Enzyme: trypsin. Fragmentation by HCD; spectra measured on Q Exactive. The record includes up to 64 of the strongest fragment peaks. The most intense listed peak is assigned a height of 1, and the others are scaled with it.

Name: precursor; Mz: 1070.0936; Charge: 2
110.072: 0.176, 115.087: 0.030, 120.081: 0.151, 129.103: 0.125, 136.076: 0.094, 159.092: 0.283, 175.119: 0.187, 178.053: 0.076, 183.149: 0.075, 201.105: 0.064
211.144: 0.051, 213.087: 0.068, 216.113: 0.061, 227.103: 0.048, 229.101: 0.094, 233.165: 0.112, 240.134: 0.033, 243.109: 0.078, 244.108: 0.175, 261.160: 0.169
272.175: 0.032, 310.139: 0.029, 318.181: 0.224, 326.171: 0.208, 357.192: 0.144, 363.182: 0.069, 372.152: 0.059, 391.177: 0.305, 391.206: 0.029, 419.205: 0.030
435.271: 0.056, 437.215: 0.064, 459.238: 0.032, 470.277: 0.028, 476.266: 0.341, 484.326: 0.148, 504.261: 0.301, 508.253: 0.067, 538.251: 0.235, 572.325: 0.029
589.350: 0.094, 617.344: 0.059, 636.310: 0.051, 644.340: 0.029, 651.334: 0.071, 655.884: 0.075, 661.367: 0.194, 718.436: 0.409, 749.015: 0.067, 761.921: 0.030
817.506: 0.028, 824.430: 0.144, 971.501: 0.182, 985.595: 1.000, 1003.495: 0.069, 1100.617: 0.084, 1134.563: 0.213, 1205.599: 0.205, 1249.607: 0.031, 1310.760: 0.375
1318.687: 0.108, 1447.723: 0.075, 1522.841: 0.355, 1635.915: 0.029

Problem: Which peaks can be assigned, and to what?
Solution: [(175.12, "y1"), (484.33, "y4"), (718.44, "y6"), (817.51, "y7"), (985.60, "y9"), (1100.62, "y10"), (1310.76, "y12"), (655.88, "y12 2+"), (1522.84, "y14"), (761.92, "y14 2+"), (1635.92, "y15"), (261.16, "b2"), (318.18, "b3"), (504.26, "b4"), (617.34, "b5"), (233.17, "a2"), (476.27, "a4"), (589.35, "a5"), (183.15, "int(LP-CO)"), (211.14, "int(LP)"), (213.09, "int(PD)"), (216.11, "int(GW-CO)"), (244.11, "int(GW)"), (310.14, "int(PDP)"), (326.17, "int(LPD)"), (357.19, "int(GWL)"), (391.18, "int(FGW)"), (538.25, "int(PDPID)"), (110.07, "imm H"), (120.08, "imm F"), (159.09, "imm W")]

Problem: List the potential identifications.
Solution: IFGWLPDPIDPAVPHPIVR [99%]

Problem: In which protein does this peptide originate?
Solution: Ion_trans_2 domain-containing protein (A0A1I8F319), residues 241 to 259 (other genes whose proteins hold it: 5).

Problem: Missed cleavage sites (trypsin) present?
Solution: No.

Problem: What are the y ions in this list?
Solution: y1, y4, y6, y7, y9, y10, y12, y14 and y15.

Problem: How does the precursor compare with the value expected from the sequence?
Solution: The m/z should be 1070.0911 in theory, so the error is +2.3 ppm.